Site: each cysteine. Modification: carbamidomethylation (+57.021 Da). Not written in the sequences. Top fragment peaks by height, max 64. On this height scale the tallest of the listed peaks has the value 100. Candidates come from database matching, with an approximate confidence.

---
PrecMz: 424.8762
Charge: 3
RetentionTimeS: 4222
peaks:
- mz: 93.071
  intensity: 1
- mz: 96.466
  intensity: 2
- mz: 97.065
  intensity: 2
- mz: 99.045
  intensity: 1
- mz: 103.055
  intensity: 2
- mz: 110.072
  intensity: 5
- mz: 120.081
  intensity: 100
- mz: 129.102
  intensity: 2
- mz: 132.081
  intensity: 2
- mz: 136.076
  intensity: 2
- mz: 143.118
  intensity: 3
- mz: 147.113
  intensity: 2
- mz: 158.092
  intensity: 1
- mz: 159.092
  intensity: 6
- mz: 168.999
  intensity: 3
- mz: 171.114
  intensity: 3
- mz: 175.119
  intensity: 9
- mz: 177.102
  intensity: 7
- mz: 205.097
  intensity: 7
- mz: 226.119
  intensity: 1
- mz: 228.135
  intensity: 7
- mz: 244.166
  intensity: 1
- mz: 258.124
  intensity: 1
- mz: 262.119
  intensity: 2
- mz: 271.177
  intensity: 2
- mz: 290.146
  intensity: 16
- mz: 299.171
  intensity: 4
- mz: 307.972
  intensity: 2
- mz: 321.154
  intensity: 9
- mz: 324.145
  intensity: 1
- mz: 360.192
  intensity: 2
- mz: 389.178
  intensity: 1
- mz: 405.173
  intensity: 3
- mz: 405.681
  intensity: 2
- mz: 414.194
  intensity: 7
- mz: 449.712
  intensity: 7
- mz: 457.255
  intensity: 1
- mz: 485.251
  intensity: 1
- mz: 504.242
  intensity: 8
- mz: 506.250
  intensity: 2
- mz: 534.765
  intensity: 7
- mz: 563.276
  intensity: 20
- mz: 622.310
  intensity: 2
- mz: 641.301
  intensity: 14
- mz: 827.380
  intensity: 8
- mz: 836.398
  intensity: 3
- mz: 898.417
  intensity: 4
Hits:
1) FGGLAWHVDDR | secure, 99%
Modified residues: none | Theoretical neutral mass: 1271.6047 Da | Precursor error: +1.6 ppm | Matched intensity: 88% | Source protein: C-type lectin (WBGene00104126, A0A2A6CIB2) | Location: 981-991 | Taxon: Pristionchus pacificus | Stretches of unproven order: none
Peak labels: 110.072 Imm-H, 120.081 Imm-F, 143.118 int GL-CO, 158.092 y1-NH3, 159.092 Imm-W, 171.114 int GL, 175.119 y1, 177.102 a2, 205.097 b2, 228.135 int GGL, 258.124 int AW, 262.119 b3, 290.146 y2, 299.171 int GGLA, 321.154 y5++, 324.145 int WH, 405.173 y3, 405.681 y6-NH3++, 414.194 y6++, 449.712 y7++, 504.242 y4, 506.250 y8++, 534.765 y9++, 563.276 y10++, 641.301 y5, 827.380 y6, 898.417 y7

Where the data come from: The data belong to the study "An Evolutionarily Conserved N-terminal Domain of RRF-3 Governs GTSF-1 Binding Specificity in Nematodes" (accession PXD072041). Organisms in this study: Caenorhabditis briggsae and Pristionchus pacificus. Cleavage enzyme: trypsin. Instrument: Q Exactive Plus, HCD.